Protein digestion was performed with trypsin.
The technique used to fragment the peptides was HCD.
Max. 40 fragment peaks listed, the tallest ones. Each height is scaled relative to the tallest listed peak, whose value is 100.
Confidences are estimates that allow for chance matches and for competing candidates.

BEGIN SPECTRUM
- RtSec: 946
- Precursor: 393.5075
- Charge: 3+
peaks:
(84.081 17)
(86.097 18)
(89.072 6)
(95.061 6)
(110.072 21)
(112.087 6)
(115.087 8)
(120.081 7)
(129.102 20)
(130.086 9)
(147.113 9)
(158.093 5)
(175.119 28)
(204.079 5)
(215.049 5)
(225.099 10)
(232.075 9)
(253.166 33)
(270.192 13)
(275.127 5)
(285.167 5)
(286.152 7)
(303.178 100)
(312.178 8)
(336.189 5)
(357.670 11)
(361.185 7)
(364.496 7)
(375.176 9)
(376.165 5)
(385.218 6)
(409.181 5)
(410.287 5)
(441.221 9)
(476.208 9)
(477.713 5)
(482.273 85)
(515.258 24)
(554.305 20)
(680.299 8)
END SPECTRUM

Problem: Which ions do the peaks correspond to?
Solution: 175.119 (y1 +R) | 361.185 (y3 +AD) | 476.208 (y4 +D) | 680.299 (y6 +GF) | 409.181 (y7++ +H) | 477.713 (y8++ +H) | 364.496 (y9+++ +H) | 225.099 (b2 +SH) | 158.093 (y1-NH3) | 110.072 (immonium H) | 112.087 (immonium R-NH3) | 120.081 (immonium F)

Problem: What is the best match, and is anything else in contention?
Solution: SHHHGFDADR
How sure: very strong
Close rivals: n/a